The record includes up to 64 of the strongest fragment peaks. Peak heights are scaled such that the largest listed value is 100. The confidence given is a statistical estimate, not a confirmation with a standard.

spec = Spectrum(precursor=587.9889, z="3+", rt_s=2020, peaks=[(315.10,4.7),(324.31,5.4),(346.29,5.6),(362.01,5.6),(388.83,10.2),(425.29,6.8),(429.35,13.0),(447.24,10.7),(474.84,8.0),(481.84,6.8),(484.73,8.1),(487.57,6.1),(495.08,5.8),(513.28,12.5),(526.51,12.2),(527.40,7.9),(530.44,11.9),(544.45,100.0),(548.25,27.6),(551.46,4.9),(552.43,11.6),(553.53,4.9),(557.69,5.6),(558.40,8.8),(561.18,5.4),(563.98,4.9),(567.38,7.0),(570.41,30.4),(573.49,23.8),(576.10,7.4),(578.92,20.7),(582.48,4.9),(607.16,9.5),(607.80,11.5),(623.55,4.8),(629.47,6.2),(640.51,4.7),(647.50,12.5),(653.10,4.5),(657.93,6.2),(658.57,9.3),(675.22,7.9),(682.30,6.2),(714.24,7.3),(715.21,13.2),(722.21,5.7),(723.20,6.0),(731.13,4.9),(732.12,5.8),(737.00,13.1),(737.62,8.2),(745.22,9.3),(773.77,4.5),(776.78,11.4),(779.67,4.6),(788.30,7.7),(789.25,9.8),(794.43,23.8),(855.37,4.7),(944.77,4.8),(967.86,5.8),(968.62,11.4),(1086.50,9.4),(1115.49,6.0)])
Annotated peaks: 447.24 y4; 548.25 y5 +T; 324.31 y6++ +V; 794.43 y7 +F; 855.37 b8; 968.62 b9 +I; 484.73 b9++; 558.40 b10++ +F; 607.80 b11++ +V; 658.57 b12++ +T; 715.21 b13++ +N; 551.46 b5-NH3; 647.50 y12++ or y6
Suggested sequence: KVQLVGDDIFVTNTGR
ID confidence: 0.90
PTMs: none; Elemental formula: C77H128N22O25; Bonds covered: 6 of 15; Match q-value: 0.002; From protein: Enolase (eno, A0A1F2PII7); Measured neutral mass: 1760.945 Da

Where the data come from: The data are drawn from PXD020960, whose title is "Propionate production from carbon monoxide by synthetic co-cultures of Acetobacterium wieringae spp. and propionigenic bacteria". Organisms in this study: Acetobacterium wieringae and Anaerotignum neopropionicum DSM 3847. The study asks how a synthetic co-culture of the carboxydotrophic acetogen Acetobacterium wieringae strain JM and the propionigenic Anaerotignum neopropionicum converts carbon monoxide into propionate. Co-cultures grown on CO with acetate were sampled for proteomics at the acetogenic phase (day 4) and at later propionigenic phases (days 11 and 15); gel lanes were cut into slices and measured separately. Digest: trypsin. MS/MS on LTQ Orbitrap, fragmentation by CID. Expect fragment mass errors of up to 0.5 m/z.